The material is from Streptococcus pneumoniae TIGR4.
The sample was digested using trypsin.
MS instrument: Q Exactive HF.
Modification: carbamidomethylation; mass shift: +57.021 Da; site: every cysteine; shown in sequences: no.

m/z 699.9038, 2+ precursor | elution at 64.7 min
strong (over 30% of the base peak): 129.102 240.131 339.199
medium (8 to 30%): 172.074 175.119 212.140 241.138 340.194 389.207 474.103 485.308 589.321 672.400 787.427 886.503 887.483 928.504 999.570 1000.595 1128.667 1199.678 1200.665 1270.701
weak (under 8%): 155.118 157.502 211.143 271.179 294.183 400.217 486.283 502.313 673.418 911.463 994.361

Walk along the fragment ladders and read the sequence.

Precursor m/z 699.9038 at 2+ works out to 1397.793 Da neutral mass.

We read the y series from the C-terminus, starting from water plus a proton (19.018):
y1 175.119: +156.101 = R
y? 672.400: +497.281 = a stretch of undetermined residues
y? 787.427: +115.027 = D
y? 886.503: +99.076 = V
y? 999.570: +113.067 = L/I
y? 1270.701: +271.131 = maybe D + R; order not shown
MH+ minus the last y ion: 128.10 = K

b ladder, read from the N-terminal end, beginning with a proton (1.007):
b? 271.179: +270.172 = a stretch of undetermined residues
b? 400.217: +129.038 = E

Joining the ladders at b 271.179 and y 1270.701: 142.07 = possibly A + A

Partial sequence: K<gap 142.07>ELVD<gap 497.281>R. Mass does not tell L from I, so L stands for either.

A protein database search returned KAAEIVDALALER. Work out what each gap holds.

The gap of 142.07 is AA, calculated 142.074.
The gap of 497.281 is ALALE, calculated 497.285.
The whole peptide comes to 1397.788 Da, against 1397.793 measured.

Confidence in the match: 0.99
Labelled peaks: 175.119 y(1), 672.400 y(6), 787.427 y(7), 886.503 y(8), 999.570 y(9), 1199.678 y(11), 1270.701 y(12), 271.179 b(3), 400.217 b(4)